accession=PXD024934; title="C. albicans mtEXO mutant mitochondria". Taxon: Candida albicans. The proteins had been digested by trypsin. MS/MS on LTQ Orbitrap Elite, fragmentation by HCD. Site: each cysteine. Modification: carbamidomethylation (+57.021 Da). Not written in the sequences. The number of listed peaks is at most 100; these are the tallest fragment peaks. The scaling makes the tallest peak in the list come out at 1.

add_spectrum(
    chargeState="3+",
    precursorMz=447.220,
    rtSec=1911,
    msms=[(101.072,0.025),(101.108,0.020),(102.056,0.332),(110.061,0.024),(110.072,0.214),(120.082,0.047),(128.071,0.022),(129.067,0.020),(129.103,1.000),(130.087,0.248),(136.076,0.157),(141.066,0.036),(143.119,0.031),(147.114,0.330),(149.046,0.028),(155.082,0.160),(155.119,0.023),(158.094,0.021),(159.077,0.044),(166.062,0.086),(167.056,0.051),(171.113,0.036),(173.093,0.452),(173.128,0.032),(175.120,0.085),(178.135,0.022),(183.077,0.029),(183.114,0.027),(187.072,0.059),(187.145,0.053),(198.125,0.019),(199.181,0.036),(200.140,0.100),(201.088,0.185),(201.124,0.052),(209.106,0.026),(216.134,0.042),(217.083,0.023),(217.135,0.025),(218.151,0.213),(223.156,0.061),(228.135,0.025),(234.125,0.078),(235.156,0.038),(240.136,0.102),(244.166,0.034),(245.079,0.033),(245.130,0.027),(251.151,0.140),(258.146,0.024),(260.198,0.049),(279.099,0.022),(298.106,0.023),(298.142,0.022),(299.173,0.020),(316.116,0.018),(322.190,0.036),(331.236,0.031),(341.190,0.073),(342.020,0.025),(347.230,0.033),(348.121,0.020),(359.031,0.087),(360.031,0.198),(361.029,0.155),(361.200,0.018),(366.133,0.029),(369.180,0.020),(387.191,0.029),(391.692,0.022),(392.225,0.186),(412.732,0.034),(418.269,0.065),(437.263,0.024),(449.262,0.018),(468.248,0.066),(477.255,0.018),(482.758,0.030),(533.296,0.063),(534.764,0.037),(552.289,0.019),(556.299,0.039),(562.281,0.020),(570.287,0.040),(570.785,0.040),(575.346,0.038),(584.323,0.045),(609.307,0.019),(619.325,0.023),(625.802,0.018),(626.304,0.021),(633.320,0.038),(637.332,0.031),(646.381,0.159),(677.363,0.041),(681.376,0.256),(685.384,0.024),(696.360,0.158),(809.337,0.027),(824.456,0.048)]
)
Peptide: AEADEKYDSIAK (0.99)
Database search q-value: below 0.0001; Protein: Meiotic sister chromatid recombination protein 1 (CAALFM_CR09140CA, A0A1D8PTW2); Location: 595-606; Taxon: Candida albicans; Observed mass: 1338.638 Da
What each peak is: y1 147.114; y2 218.151; y3 331.236; y4 418.269; y5 533.296; y6 696.360; y7 824.456; y7++ 412.732; y8++ 477.255; y9++ 534.764; y10++ 570.287; b2 201.088; y1-H2O 129.103; y1-NH3 130.087; y2-H2O 200.140; y2-NH3 201.124; y5-H2O++ 258.146; y8-H2O++ 468.248; y11-H2O++ 625.802; b2-H2O 183.077; a2 173.093; internal EAD-H2O 298.106; internal EAD 316.116; internal YDS-H2O 348.121; internal YDS 366.133; internal DSIA 387.191; K immonium 101.108; E immonium 102.056; Y immonium 136.076; y10++ 13C 570.785; y11-H2O++ 13C 626.304